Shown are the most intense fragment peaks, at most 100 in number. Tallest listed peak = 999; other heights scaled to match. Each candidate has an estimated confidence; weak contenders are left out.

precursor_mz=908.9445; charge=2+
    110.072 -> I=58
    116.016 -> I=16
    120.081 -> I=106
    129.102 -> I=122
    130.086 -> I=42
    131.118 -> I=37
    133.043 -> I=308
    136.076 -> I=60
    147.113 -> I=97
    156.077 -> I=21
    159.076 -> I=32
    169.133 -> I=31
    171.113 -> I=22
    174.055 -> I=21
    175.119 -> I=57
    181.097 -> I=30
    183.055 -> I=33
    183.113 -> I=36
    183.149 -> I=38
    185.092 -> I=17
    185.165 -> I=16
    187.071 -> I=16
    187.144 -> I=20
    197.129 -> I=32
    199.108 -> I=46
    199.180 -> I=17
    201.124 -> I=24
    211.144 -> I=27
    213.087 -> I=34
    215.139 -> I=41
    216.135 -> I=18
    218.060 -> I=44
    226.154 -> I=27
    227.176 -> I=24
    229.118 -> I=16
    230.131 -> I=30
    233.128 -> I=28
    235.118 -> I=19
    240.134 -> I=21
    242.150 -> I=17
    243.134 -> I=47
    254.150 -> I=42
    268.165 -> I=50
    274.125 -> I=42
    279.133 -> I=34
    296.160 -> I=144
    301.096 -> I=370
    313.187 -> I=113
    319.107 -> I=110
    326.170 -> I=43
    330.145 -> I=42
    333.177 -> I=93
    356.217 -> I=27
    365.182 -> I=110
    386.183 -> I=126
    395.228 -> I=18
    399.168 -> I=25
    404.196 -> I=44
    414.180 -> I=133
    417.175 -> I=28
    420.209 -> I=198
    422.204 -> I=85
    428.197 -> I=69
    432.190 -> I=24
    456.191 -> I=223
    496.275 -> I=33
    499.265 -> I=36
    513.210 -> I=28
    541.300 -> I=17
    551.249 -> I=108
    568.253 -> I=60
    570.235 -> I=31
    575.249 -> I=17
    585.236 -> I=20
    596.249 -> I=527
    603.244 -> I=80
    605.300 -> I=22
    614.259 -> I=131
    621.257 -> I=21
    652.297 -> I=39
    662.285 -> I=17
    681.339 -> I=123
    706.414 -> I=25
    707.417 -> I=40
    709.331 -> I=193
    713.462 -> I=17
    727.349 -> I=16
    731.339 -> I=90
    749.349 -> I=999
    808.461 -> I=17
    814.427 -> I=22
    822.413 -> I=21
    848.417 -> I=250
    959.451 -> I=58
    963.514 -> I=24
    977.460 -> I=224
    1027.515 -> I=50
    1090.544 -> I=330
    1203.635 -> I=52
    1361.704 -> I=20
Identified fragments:
y1 147.113
y3 333.177
y4 420.209
y5 551.249
y6 652.297
y7 749.349
y8 848.417
y9 977.460
y10 1090.544
y11 1203.635
y13 1361.704
b3 296.160
b4 456.191
b5 513.210
b6 614.259
b7 727.349
y1-H2O 129.102
y1-NH3 130.086
y7-H2O 731.339
y9-H2O 959.451
b3-NH3 279.133
b6-H2O 596.249
b7-H2O 709.331
b8-H2O 822.413
a3 268.165
a4 428.197
internal GT 159.076
internal VP-CO 169.133
internal PT-CO 171.113
internal PT-H2O 181.097
internal GE 187.071
internal TI-CO 187.144
internal VP 197.129
internal PT 199.108
internal II-CO 199.180
internal EV-CO 201.124
internal TI 215.139
internal C(cam)G 218.060
internal II 227.176
internal EV 229.118
internal IE 243.134
internal C(cam)GT-H2O 301.096
internal C(cam)GT 319.107
internal EVP 326.170
internal PTM 330.145
internal IIE 356.217
internal LC(cam)GT 432.190
internal PTMSGE 603.244
Imm-C(cam) 133.043
Ranked matches:
1) (pyro)-QALC(cam)GTIIEVPTMSGEK (prob. 0.99)
Elemental formula: C77H129N19O27S2 | Monoisotopic mass: 1815.8747 Da | Explained intensity: 73% | Backbone bonds with an ion: 13 of 16 | Order not shown by the fragments: Q1-L3, G15-E16

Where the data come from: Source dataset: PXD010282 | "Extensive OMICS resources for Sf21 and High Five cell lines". Organisms in this study: Spodoptera frugiperda and Trichoplusia ni. Conditions of this sample: strain: Sf21; material: cells; extract: tryptic peptides, high pH reversed-phase prefractionated; method: MaxQuant Andromeda peak list, HCD FTMS. Proteins were proteolysed with trypsin. Peaks come from MaxQuant's processed lists, in which most multiply charged fragments are given as 1+.